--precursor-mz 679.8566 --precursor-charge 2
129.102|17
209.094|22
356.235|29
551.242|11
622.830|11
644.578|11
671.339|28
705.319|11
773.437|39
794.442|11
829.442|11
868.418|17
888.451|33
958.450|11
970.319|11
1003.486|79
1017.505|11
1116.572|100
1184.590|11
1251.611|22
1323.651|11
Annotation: 773.437 (y6) | 888.451 (y7) | 1003.486 (y8) | 1116.572 (y9) | 622.830 (y10++) | 356.235 (b3) | 1184.590 (b10) | 671.339 (precursor-NH3++)
Rank 1: NKLDDAWDLLR
Certainty: 0.99
Mods: none; Error: -0.3 ppm; Bond coverage: 6 of 10; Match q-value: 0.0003; Measured neutral mass: 1357.699 Da

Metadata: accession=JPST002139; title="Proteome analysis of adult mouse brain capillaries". Sample from Mus musculus. Experimental condition: time: adult. Enzymatic digestion was performed using trypsin. Instrument | TripleTOF 5600.